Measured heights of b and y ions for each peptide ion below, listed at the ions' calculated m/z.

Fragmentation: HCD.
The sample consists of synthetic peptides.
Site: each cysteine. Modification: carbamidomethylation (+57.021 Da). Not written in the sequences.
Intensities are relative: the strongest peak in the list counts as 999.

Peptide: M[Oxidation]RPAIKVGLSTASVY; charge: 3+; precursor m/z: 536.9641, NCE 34
mz=182.081 int=999 (y1)
mz=281.150 int=70 (y2)
mz=304.144 int=100 (b2)
mz=357.210 int=20 (b6^2)
mz=406.744 int=20 (b7^2)
mz=435.255 int=30 (b8^2)
mz=472.234 int=40 (b4)
mz=491.797 int=40 (b9^2)
mz=535.313 int=70 (b10^2)
mz=585.318 int=290 (b5)
mz=585.837 int=60 (b11^2)
mz=621.355 int=60 (b12^2)
mz=664.871 int=90 (b13^2)
mz=713.413 int=50 (b6)
mz=714.406 int=20 (b14^2)
mz=812.481 int=40 (b7)
mz=869.503 int=20 (b8)
mz=982.587 int=20 (b9)
mz=1069.619 int=10 (b10)

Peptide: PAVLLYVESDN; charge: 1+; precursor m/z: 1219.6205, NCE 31
mz=133.061 int=20 (y1)
mz=169.097 int=290 (b2)
mz=248.088 int=20 (y2)
mz=268.166 int=829 (b3)
mz=335.120 int=30 (y3)
mz=381.250 int=999 (b4)
mz=464.162 int=60 (y4)
mz=494.334 int=739 (b5)
mz=563.231 int=40 (y5)
mz=657.397 int=609 (b6)
mz=726.294 int=40 (y6)
mz=756.465 int=150 (b7)
mz=839.378 int=10 (y7)
mz=885.508 int=90 (b8)
mz=952.462 int=10 (y8)
mz=972.540 int=20 (b9)
mz=1087.567 int=20 (b10)

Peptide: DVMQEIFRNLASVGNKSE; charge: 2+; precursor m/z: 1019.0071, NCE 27
mz=363.187 int=10 (y3)
mz=534.252 int=50 (y5)
mz=720.352 int=30 (y7)
mz=791.389 int=20 (y8)
mz=911.959 int=10 (y16^2)
mz=945.481 int=50 (b17^2)
mz=961.494 int=20 (y17^2)
mz=1019.498 int=999 (b8)
mz=1246.625 int=10 (b10)
mz=1317.662 int=30 (b11)
mz=1503.762 int=10 (b13)

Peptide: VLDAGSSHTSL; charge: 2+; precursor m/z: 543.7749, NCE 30
mz=110.071 int=10 (H immonium)
mz=132.102 int=80 (y1)
mz=213.160 int=480 (b2)
mz=219.134 int=20 (y2)
mz=328.187 int=290 (b3)
mz=380.185 int=20 (y8^2)
mz=399.224 int=40 (b4)
mz=457.241 int=90 (y4)
mz=478.228 int=20 (b10^2)
mz=494.241 int=40 (y10^2)
mz=631.305 int=60 (y6)
mz=688.326 int=280 (y7)
mz=759.363 int=320 (y8)
mz=874.390 int=999 (y9)
mz=955.448 int=20 (b10)

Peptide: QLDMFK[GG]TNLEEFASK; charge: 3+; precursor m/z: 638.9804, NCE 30
mz=147.113 int=100 (y1)
mz=234.145 int=260 (y2)
mz=242.150 int=110 (b2)
mz=305.182 int=240 (y3)
mz=357.177 int=90 (b3)
mz=412.213 int=60 (y7^2)
mz=452.250 int=260 (y4)
mz=469.235 int=20 (y8^2)
mz=488.217 int=40 (b4)
mz=519.759 int=40 (y9^2)
mz=581.293 int=450 (y5)
mz=603.303 int=20 (b9^2)
mz=635.286 int=120 (b5)
mz=640.828 int=220 (y10^2)
mz=710.336 int=999 (y6)
mz=714.362 int=260 (y11^2)
mz=779.882 int=50 (y12^2)
mz=823.420 int=529 (y7)
mz=837.396 int=120 (y13^2)
mz=877.424 int=20 (b6)
mz=893.938 int=30 (y14^2)
mz=937.463 int=420 (y8)
mz=1038.510 int=420 (y9)
mz=1280.648 int=40 (y10)

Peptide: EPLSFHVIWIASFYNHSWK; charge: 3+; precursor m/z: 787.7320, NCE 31
mz=147.113 int=205 (y1)
mz=333.192 int=150 (y2)
mz=417.698 int=68 (y6^2)
mz=420.224 int=301 (y3)
mz=491.233 int=246 (y7^2)
mz=534.749 int=219 (y8^2)
mz=557.283 int=233 (y4)
mz=570.267 int=178 (y9^2)
mz=671.326 int=274 (y5)
mz=711.346 int=123 (b6)
mz=764.403 int=178 (b13^2)
mz=810.414 int=137 (b7)
mz=834.389 int=588 (y6)
mz=923.499 int=233 (b8)
mz=981.458 int=315 (y7)
mz=1068.490 int=848 (y8)
mz=1109.578 int=123 (b9)
mz=1139.527 int=999 (y9)
mz=1252.611 int=178 (y10)
mz=1438.690 int=137 (y11)
mz=1551.774 int=82 (y12)

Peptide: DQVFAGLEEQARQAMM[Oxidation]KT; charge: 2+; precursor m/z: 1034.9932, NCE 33
mz=244.093 int=999 (b2)
mz=248.160 int=100 (y2)
mz=343.161 int=569 (b3)
mz=395.196 int=70 (y3)
mz=490.230 int=100 (b4)
mz=526.236 int=40 (y4)
mz=561.267 int=50 (b5)
mz=597.273 int=20 (y5)
mz=618.288 int=50 (b6)
mz=725.332 int=10 (y6)
mz=726.353 int=10 (y12^2)
mz=731.372 int=30 (b7)
mz=754.863 int=40 (y13^2)
mz=772.379 int=20 (b14^2)
mz=790.382 int=30 (y14^2)
mz=863.916 int=60 (y15^2)
mz=881.433 int=50 (y7)
mz=913.450 int=30 (y16^2)
mz=952.470 int=50 (y8)
mz=977.480 int=20 (y17^2)
mz=1080.529 int=30 (y9)
mz=1209.571 int=40 (y10)
mz=1338.614 int=40 (y11)
mz=1344.654 int=10 (b12)
mz=1508.720 int=20 (y13)

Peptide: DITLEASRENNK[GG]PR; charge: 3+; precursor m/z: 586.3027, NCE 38
mz=175.119 int=40 (y1)
mz=229.118 int=150 (b2)
mz=272.172 int=90 (y2)
mz=330.166 int=70 (b3)
mz=514.310 int=20 (y3)
mz=557.789 int=70 (y8^2)
mz=593.308 int=340 (y9^2)
mz=628.353 int=30 (y4)
mz=657.829 int=629 (y10^2)
mz=714.371 int=450 (y11^2)
mz=742.395 int=60 (y5)
mz=764.895 int=999 (y12^2)
mz=871.438 int=60 (y6)

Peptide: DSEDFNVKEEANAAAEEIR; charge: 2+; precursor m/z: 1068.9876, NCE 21
mz=175.119 int=310 (y1)
mz=288.203 int=310 (y2)
mz=417.246 int=130 (y3)
mz=447.136 int=90 (b4)
mz=546.288 int=140 (y4)
mz=594.204 int=120 (b5)
mz=617.325 int=220 (y5)
mz=688.362 int=210 (y6)
mz=708.247 int=130 (b6)
mz=759.400 int=110 (y7)
mz=772.389 int=200 (y14^2)
mz=807.316 int=569 (b7)
mz=845.923 int=829 (y15^2)
mz=873.442 int=290 (y8)
mz=903.437 int=360 (y16^2)
mz=935.411 int=90 (b8)
mz=944.480 int=340 (y9)
mz=967.958 int=70 (y17^2)
mz=1011.474 int=999 (y18^2)
mz=1064.453 int=340 (b9)
mz=1073.522 int=420 (y10)
mz=1193.496 int=180 (b10)
mz=1202.565 int=569 (y11)
mz=1264.533 int=90 (b11)
mz=1330.660 int=699 (y12)
mz=1378.576 int=90 (b12)
mz=1429.728 int=140 (y13)
mz=1449.613 int=60 (b13)
mz=1520.650 int=80 (b14)
mz=1849.772 int=80 (b17)
mz=1962.856 int=100 (b18)

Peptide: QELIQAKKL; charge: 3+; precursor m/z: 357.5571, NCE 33
mz=132.102 int=302 (y1)
mz=230.168 int=46 (y4^2)
mz=258.108 int=116 (b2)
mz=260.197 int=999 (y2)
mz=294.197 int=151 (y5^2)
mz=350.739 int=395 (y6^2)
mz=371.193 int=128 (b3)
mz=388.292 int=337 (y3)
mz=407.281 int=81 (y7^2)
mz=459.329 int=511 (y4)
mz=470.285 int=139 (b8^2)
mz=484.277 int=46 (b4)
mz=587.388 int=627 (y5)
mz=700.472 int=244 (y6)

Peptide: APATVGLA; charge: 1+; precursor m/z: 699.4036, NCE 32
mz=169.097 int=605 (b2)
mz=240.134 int=575 (b3)
mz=341.182 int=999 (b4)
mz=440.250 int=409 (b5)
mz=497.272 int=484 (b6)
mz=610.356 int=620 (b7)

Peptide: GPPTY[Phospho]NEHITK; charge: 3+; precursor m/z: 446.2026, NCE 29
mz=147.113 int=60 (y1)
mz=155.081 int=210 (b2)
mz=248.160 int=180 (y2)
mz=249.655 int=10 (y4^2)
mz=361.245 int=50 (y3)
mz=492.713 int=20 (y7^2)
mz=498.303 int=40 (y4)
mz=543.237 int=100 (y8^2)
mz=591.763 int=999 (y9^2)
mz=627.346 int=10 (y5)
mz=741.389 int=20 (y6)
mz=984.419 int=90 (y7)
mz=1085.466 int=90 (y8)

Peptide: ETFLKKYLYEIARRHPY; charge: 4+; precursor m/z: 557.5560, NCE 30
mz=182.081 int=240 (y1)
mz=231.098 int=70 (b2)
mz=279.134 int=100 (y2)
mz=310.176 int=20 (b5^2)
mz=378.166 int=30 (b3)
mz=400.220 int=10 (y6^2)
mz=402.212 int=30 (y9^3)
mz=416.193 int=10 (y3)
mz=439.907 int=30 (y10^3)
mz=456.762 int=140 (y7^2)
mz=491.250 int=20 (b4)
mz=494.261 int=40 (y11^3)
mz=512.297 int=140 (b8^2)
mz=521.283 int=300 (y8^2)
mz=536.960 int=90 (y12^3)
mz=579.658 int=320 (y13^3)
mz=602.815 int=999 (y9^2)
mz=617.353 int=240 (y14^3)
mz=659.357 int=539 (y10^2)
mz=666.375 int=589 (y15^3)
mz=700.058 int=250 (y16^3)
mz=740.888 int=400 (y11^2)
mz=804.936 int=200 (y12^2)
mz=868.983 int=70 (y13^2)

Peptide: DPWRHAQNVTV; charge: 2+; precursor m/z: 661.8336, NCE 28
mz=213.087 int=10 (b2)
mz=219.134 int=160 (y2)
mz=318.202 int=10 (y3)
mz=446.215 int=190 (b7^2)
mz=503.236 int=999 (b8^2)
mz=552.770 int=879 (b9^2)
mz=555.267 int=60 (b4)
mz=555.794 int=20 (y9^2)
mz=560.304 int=20 (y5)
mz=603.294 int=310 (b10^2)
mz=604.320 int=450 (y10^2)
mz=692.326 int=50 (b5)
mz=763.363 int=80 (b6)
mz=768.400 int=30 (y7)
mz=891.422 int=90 (b7)
mz=924.501 int=30 (y8)
mz=1005.465 int=50 (b8)
mz=1104.533 int=60 (b9)
mz=1110.580 int=10 (y9)